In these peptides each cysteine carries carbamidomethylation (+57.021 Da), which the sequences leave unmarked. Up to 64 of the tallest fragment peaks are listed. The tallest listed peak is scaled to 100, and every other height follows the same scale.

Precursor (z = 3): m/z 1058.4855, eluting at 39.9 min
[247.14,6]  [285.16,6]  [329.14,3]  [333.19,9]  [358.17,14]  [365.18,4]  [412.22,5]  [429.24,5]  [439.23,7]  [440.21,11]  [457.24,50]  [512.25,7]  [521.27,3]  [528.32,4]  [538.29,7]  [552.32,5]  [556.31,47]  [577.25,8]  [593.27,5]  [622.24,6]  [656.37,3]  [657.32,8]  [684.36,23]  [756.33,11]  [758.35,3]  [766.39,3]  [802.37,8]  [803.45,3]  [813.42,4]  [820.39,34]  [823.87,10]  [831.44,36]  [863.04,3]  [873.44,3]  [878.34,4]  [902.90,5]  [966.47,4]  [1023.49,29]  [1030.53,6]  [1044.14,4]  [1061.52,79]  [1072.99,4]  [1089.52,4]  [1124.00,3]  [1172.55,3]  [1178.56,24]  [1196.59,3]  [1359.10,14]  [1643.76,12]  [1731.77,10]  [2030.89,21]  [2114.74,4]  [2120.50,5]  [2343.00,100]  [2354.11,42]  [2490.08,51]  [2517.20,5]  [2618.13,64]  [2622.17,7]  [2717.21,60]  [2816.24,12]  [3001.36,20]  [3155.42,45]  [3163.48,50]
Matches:
- ATGQVVQFPGYLAVYEEGRDDEGDEDSAR	probable
Modifications: none | Elemental formula: C135H201N37O52 | Monoisotopic mass: 3172.4221 Da | Precursor mass error: +3.9 ppm | Explained intensity: 53% | Bond coverage: 9 of 28 | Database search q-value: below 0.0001 | Source protein: DNA topoisomerase 1 (topA, A0A0H3CA12) | Location: 409-437 | Species: Caulobacter vibrioides | Precursor neutral mass: 3172.435 Da
Assignments: 285.16 GQV internal | 333.19 y3 | 358.17 b4 | 429.24 a5 | 439.23 b5-H2O | 440.21 b5-NH3 | 457.24 b5 | 528.32 a6 | 538.29 b6-H2O | 556.31 b6 | 577.25 y5 | 656.37 a7 | 684.36 b7 | 813.42 b8-H2O | 831.44 b8 | 878.34 y8 | 1359.10 y24++ | 2343.00 y21 | 2490.08 y22 | 2618.13 y23 | 2717.21 y24 | 2816.24 y25 | 3001.36 y27

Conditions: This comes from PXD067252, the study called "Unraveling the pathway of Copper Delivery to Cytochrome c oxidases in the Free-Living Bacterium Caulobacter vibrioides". Sample from Caulobacter vibrioides NA1000. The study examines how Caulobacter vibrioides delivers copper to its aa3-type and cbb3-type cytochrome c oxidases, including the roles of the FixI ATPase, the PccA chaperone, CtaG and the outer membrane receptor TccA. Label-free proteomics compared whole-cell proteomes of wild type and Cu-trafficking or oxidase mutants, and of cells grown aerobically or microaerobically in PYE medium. Experimental condition: strain: NA1000; material: whole cells. The protease used was trypsin. Which instrument? timsTOF Pro.